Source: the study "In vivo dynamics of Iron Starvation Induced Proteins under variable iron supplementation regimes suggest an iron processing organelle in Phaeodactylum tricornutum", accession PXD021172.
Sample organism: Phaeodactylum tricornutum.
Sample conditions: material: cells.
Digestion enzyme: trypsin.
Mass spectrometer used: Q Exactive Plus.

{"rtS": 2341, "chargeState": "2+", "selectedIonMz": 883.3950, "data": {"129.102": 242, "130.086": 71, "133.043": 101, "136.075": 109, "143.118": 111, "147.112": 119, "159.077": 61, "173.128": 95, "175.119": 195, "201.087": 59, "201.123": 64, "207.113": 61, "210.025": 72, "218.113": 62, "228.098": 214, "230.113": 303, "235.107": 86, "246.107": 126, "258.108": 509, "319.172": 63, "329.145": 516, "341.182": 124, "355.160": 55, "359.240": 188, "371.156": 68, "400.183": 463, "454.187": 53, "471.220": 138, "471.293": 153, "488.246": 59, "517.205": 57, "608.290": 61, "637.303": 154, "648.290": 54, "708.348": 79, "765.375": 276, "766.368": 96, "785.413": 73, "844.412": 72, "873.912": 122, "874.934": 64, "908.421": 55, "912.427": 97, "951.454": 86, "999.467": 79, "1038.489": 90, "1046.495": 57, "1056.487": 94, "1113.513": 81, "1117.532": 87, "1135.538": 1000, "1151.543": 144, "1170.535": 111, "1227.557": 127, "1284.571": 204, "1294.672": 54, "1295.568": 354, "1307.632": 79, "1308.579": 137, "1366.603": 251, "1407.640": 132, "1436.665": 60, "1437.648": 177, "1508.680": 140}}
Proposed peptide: (+57.02)-AEAAAC(+57.02)PSGEGFSDLAR
ID confidence: low
Close rivals: AE(+57.02)AAAC(+57.02)PSGEGFSDLAR [very low]
Peak identities under the best match:
  175.119 y1
  359.240 y3
  951.454 y9
  1038.489 y10
  1135.538 y11
  1295.568 y12
  648.290 y12^2+
  1366.603 y13
  1437.648 y14
  1508.680 y15
  258.108 b2
  329.145 b3
  400.183 b4
  471.220 b5
  1117.532 y11-H2O
  230.113 a2
  201.087 EA internal
  207.113 FS-CO internal
  235.107 FS internal
  371.156 PSGE internal
  133.043 C(cam) immonium